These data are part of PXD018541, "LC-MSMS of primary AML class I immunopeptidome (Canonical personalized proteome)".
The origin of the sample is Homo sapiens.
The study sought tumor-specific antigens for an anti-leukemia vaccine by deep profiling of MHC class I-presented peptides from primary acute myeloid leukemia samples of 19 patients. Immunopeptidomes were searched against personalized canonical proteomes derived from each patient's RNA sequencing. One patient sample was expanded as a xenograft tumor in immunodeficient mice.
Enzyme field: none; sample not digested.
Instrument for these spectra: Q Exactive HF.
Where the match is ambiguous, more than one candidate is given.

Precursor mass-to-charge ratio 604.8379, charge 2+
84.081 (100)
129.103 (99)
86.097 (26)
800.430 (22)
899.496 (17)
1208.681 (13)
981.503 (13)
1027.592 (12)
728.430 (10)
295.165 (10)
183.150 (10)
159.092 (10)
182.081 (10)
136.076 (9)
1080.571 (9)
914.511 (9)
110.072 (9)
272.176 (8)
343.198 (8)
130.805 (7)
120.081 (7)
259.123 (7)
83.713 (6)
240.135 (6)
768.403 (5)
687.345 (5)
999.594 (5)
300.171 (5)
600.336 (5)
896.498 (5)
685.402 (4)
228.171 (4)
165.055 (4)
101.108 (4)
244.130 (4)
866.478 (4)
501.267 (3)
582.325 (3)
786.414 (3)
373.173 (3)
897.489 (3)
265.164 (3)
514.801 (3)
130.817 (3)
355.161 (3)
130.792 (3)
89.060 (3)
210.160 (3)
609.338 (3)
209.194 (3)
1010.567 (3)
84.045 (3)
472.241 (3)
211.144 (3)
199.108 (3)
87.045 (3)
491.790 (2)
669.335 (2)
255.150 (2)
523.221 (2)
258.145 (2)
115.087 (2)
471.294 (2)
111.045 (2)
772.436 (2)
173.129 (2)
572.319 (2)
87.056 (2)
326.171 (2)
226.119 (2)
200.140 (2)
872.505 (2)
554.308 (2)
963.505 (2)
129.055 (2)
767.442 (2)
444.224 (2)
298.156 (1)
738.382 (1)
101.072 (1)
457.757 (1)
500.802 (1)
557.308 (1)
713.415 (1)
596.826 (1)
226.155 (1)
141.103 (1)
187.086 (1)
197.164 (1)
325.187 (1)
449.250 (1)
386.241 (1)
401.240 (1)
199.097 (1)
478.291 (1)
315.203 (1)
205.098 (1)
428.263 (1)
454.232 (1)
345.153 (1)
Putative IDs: {"KVDKEKWLY": "99%"}
Modified residues: none
Monoisotopic mass: 1207.6601 Da
Mass error: +0.9 ppm
Matched intensity: 49%
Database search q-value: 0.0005
Protein match: Nuclear receptor coactivator 4 (NCOA4, Q13772)
Precursor neutral mass: 1207.661 Da
Stretches of unproven order: none
Peak assignments: {"84.045": "imm(E-H2O)", "84.081": "imm(K-NH3)", "86.097": "imm(L/I)", "101.108": "a1", "136.076": "imm(Y)", "159.092": "imm(W)", "182.081": "y1", "210.160": "b2-H2O", "211.144": "b2-NH3", "228.171": "b2", "295.165": "y2", "315.203": "a3", "325.187": "b3-H2O", "326.171": "b3-NH3", "343.198": "b3", "355.161": "internal DKE-H2O", "373.173": "internal DKE", "386.241": "internal KEK", "428.263": "internal KWL", "444.224": "internal EKW", "449.250": "b7-NH3++", "457.757": "b7++", "471.294": "b4", "472.241": "internal VDKE", "501.267": "internal DKEK", "557.308": "internal EKWL", "572.319": "internal KEKW", "582.325": "b5-H2O", "600.336": "b5", "609.338": "y4", "728.430": "b6", "738.382": "y5", "866.478": "y6", "896.498": "b7-H2O", "897.489": "b7-NH3", "914.511": "b7", "981.503": "y7", "999.594": "a8", "1010.567": "b8-NH3", "1027.592": "b8", "1080.571": "y8"}